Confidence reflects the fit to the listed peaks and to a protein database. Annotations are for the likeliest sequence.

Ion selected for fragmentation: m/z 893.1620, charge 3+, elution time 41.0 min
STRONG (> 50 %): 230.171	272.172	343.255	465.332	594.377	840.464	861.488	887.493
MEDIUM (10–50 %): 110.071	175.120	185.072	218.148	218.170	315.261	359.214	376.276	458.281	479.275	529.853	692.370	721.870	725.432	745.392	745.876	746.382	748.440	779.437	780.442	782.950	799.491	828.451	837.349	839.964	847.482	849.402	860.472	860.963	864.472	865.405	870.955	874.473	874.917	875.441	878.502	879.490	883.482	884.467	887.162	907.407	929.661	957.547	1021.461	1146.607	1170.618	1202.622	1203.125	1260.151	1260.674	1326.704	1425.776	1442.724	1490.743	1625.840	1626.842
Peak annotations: 376.28 is y1; 929.66 is y4; 465.33 is y4 2+; 529.85 is y5 2+; 594.38 is y6 2+; 1146.61 is y15 2+; 1490.74 is b10; 745.88 is b10 2+; 874.92 is b12 2+; 887.16 is p-H2O 3+; 887.49 is p-NH3 3+; 230.17 is whole tag; 746.38 is b10 2+ 13C
Top hit: [TMT6plex]-RGFC[Carbamidomethyl]FITYTDEEPVK[TMT6plex]K[TMT6plex] 0.90
Modified residues: a TMT 6/10/11-plex tag on the N-terminus, carbamidomethylation on C4, a TMT 6/10/11-plex tag on K15 and a TMT 6/10/11-plex tag on K16
Molecular formula: C114[13C]12H196N25[15N]3O33S
Error: +3.3 ppm
Cleavages seen: 5 of 15
Protein's organism: Rattus norvegicus
Observed mass: 2676.464 Da

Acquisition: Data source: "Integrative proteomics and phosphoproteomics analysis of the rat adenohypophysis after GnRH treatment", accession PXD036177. The sample derives from Rattus norvegicus. Sample conditions: material: adenohypophysis; multiplexed conditions: negative control and GnRH (gonadorelin) treated. Peptides were produced with trypsin as the protease. The fragmentation method was HCD, and the measurements were made on Q Exactive HF.